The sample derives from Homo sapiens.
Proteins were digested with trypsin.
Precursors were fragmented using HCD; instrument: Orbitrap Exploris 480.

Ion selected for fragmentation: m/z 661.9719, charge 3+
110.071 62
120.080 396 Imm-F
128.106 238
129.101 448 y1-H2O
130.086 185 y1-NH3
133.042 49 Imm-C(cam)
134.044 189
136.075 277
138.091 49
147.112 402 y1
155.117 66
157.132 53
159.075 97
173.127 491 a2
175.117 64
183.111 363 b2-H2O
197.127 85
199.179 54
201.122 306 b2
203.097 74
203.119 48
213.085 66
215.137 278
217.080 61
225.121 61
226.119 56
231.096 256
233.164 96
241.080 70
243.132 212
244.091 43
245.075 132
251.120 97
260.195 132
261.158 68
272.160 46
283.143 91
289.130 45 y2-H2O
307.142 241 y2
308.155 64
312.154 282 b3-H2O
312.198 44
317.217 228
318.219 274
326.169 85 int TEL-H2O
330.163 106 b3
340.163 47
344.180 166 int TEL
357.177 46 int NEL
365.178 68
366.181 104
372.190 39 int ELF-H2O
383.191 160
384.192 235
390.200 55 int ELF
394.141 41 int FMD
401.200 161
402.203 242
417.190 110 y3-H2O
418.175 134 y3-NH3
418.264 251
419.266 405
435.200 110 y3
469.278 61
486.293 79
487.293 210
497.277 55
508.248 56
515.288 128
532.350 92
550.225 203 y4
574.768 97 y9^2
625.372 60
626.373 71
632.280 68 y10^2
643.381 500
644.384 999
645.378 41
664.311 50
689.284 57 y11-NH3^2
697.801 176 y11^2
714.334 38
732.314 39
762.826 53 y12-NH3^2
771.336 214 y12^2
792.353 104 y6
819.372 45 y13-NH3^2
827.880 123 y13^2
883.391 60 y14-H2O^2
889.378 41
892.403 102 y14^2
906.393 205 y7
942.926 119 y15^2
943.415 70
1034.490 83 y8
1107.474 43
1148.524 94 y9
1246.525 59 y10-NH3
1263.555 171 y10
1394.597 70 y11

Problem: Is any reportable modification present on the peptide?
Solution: Yes, carbamidomethylation on C15.

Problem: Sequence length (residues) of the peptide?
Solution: Number of residues: 16.

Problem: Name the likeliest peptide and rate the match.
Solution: {"VTELFMDNKNELDQC[Carbamidomethyl]K": "99%"}